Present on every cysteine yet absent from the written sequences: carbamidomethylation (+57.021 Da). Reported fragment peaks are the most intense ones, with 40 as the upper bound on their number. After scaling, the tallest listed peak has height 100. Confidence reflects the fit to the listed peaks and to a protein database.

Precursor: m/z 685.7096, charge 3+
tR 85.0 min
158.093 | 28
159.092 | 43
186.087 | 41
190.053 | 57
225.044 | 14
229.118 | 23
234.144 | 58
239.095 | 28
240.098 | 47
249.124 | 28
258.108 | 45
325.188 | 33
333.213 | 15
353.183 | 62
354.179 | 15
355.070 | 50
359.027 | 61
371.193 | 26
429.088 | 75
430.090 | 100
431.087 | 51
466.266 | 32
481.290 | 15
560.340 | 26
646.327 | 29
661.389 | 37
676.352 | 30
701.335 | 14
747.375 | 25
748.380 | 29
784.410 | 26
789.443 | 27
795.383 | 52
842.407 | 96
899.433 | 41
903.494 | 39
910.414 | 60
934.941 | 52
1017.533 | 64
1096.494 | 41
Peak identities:
mz,ion
234.144,y(2)
333.213,y(3)
560.340,y(5)
661.389,y(6)
789.443,y(7)
903.494,y(8)
1017.533,y(9)
258.108,b(2)
371.193,b(3)
240.098,b(2)-H2O
353.183,b(3)-H2O
466.266,b(4)-H2O
Possible sequences: {"EQIIVEVNLNNQTLNVSK": 0.99}
PTMs: none
Matched intensity: 29%
Bond coverage: 9 of 17
Source protein: Zinc finger protein 652 (ZNF652, Q9Y2D9)
Location: 115-132
Measured neutral mass: 2054.107 Da
Residues whose order the peaks leave open: E1-Q2, I4-L9, L14-N15, S17-K18

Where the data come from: This one is from Homo sapiens. Sample details: strain: U2OS; extract: His10-SUMO-2 conjugate purification (denaturing). The proteins underwent trypsin digestion. Fragmentation technique: HCD.